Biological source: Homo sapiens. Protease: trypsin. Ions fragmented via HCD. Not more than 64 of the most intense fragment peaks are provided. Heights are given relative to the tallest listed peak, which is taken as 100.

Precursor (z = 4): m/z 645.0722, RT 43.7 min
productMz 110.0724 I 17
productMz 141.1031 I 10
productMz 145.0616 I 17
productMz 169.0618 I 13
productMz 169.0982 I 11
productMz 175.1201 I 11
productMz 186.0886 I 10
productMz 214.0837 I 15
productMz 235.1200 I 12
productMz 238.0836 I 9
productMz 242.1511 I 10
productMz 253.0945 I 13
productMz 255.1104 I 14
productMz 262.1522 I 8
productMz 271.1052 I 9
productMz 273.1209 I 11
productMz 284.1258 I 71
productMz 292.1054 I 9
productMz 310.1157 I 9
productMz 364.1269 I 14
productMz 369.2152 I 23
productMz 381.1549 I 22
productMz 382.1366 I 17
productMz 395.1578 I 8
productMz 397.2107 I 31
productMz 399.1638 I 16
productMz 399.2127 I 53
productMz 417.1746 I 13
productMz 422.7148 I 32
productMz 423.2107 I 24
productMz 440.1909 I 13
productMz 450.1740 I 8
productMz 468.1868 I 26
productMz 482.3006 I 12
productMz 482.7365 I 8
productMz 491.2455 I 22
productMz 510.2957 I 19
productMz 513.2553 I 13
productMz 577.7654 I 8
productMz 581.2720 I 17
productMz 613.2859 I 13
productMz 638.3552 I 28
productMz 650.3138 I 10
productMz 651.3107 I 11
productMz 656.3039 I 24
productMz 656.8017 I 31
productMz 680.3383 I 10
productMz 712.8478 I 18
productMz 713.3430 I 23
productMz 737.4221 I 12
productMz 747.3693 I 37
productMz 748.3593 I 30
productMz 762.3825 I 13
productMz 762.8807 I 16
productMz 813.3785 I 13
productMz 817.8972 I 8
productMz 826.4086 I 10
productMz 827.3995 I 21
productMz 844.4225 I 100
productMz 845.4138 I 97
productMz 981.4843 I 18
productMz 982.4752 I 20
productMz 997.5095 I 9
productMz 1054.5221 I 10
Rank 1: GSSGQPADLLQVLSAGDHPPHNHSR
Estimated probability: 99%
Mods: none
Calculated monoisotopic mass: 2576.2480 Da
Explained intensity: 68%
Cleavages seen: 15 of 24
Source protein: Zinc transporter ZIP12 (SLC39A12, Q504Y0)
Organism: Homo sapiens
Precursor neutral mass: 2576.260 Da
Residues the ladder does not order: G1-S2, S3-Q5, P6-L9, S14-D17
Explained peaks:
productMz 110.0724 I 17 annotation imm H
productMz 141.1031 I 10 annotation internal PA-CO
productMz 145.0616 I 17 annotation b2
productMz 169.0618 I 13 annotation ?
productMz 169.0982 I 11 annotation internal PA
productMz 175.1201 I 11 annotation y1
productMz 186.0886 I 10 annotation internal GQ
productMz 214.0837 I 15 annotation b3-H2O
productMz 235.1200 I 12 annotation internal HP
productMz 238.0836 I 9 annotation ?
productMz 242.1511 I 10 annotation internal LQ
productMz 253.0945 I 13 annotation internal DH
productMz 255.1104 I 14 annotation internal SGQ-H2O
productMz 262.1522 I 8 annotation y2
productMz 271.1052 I 9 annotation b4-H2O
productMz 273.1209 I 11 annotation internal SGQ
productMz 284.1258 I 71 annotation internal PAD
productMz 292.1054 I 9 annotation ?
productMz 310.1157 I 9 annotation internal GDH
productMz 364.1269 I 14 annotation ?
productMz 369.2152 I 23 annotation ?
productMz 381.1549 I 22 annotation internal AGDH
productMz 382.1366 I 17 annotation ?
productMz 395.1578 I 8 annotation ?
productMz 397.2107 I 31 annotation internal PADL
productMz 399.1638 I 16 annotation b5-H2O
productMz 399.2127 I 53 annotation y3
productMz 417.1746 I 13 annotation b5
productMz 422.7148 I 32 annotation y7^2
productMz 423.2107 I 24 annotation ?
productMz 440.1909 I 13 annotation ?
productMz 450.1740 I 8 annotation ?
productMz 468.1868 I 26 annotation ?
productMz 482.3006 I 12 annotation ?
productMz 482.7365 I 8 annotation y8-NH3^2
productMz 491.2455 I 22 annotation y8^2
productMz 510.2957 I 19 annotation internal PADLL
productMz 513.2553 I 13 annotation y4
productMz 577.7654 I 8 annotation ?
productMz 581.2720 I 17 annotation ?
productMz 613.2859 I 13 annotation ?
productMz 638.3552 I 28 annotation internal PADLLQ
productMz 650.3138 I 10 annotation y5
productMz 651.3107 I 11 annotation ?
productMz 656.3039 I 24 annotation y12^2
productMz 656.8017 I 31 annotation y12^2 M+1
productMz 680.3383 I 10 annotation ?
productMz 712.8478 I 18 annotation y13^2
productMz 713.3430 I 23 annotation y13^2 M+1
productMz 737.4221 I 12 annotation ?
productMz 747.3693 I 37 annotation y6
productMz 748.3593 I 30 annotation ?
productMz 762.3825 I 13 annotation y14^2
productMz 762.8807 I 16 annotation y14^2 M+1
productMz 813.3785 I 13 annotation b9
productMz 817.8972 I 8 annotation y15-NH3^2
productMz 826.4086 I 10 annotation y15^2
productMz 827.3995 I 21 annotation y7-NH3
productMz 844.4225 I 100 annotation y7
productMz 845.4138 I 97 annotation ?
productMz 981.4843 I 18 annotation y8
productMz 982.4752 I 20 annotation ?
productMz 997.5095 I 9 annotation ?
productMz 1054.5221 I 10 annotation b11